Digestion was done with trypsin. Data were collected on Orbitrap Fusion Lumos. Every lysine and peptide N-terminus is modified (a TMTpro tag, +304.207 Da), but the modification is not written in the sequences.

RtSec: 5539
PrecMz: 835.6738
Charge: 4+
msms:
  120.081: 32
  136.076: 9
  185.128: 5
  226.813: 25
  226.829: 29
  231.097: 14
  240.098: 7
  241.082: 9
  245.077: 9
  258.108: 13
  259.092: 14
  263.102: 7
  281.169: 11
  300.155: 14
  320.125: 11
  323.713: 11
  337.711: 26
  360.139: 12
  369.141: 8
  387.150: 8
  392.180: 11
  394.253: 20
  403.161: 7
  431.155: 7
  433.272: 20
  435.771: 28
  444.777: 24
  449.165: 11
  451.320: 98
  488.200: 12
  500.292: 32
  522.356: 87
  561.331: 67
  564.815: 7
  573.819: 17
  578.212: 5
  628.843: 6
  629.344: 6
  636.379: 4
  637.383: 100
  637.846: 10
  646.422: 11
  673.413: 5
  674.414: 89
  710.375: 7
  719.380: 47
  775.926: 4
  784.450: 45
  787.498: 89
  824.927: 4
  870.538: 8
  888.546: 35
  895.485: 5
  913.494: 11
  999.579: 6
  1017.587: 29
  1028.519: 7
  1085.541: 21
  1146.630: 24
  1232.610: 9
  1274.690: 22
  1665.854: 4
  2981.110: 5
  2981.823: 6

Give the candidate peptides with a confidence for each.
{"QQILTEEQYLDALEEFGDEFDAK": "99%"}

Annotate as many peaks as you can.
| m/z | ion |
|---|---|
| 637.383 | y3 |
| 451.320 | y1 |
| 787.498 | b4 |
| 674.414 | b3 |
| 522.356 | y2 |
| 561.331 | b2 |
| 784.450 | y4 |
| 888.546 | b5 |
| 120.081 | imm F |
| 1017.587 | b6 |
| 1146.630 | b7 |
| 1274.690 | b8 |
| 1085.541 | y7 |
| 433.272 | b1 |
| 300.155 | int LDA |
| 231.097 | int TE |
| 259.092 | int EE |
| 258.108 | int EQ |
| 360.139 | int TEE |
| 488.200 | int TEEQ |
| 392.180 | int YLD |
| 913.494 | y5 |
| 320.125 | int FGD |
| 449.165 | int EFGD |
| 646.422 | a3 |
| 1232.610 | y8 |
| 136.076 | imm Y |
| 245.077 | int DE |
| 241.082 | int EE-H2O |
| 870.538 | b5-H2O |
| 387.150 | int EEQ |
| 369.141 | int EEQ-H2O |
| 263.102 | int FD |
| 240.098 | int EQ-H2O |
| 1028.519 | y6 |
| 999.579 | b6-H2O |
| 895.485 | y5-H2O |
| 185.128 | int AL |
| 1665.854 | b11 |

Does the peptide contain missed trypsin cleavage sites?
None present.

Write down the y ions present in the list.
y1, y2, y3, y4, y5, y6, y7 and y8.

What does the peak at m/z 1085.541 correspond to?
m/z 1085.541 corresponds to y7, i.e. the last 7 residues (GDEFDAK), charge 1+.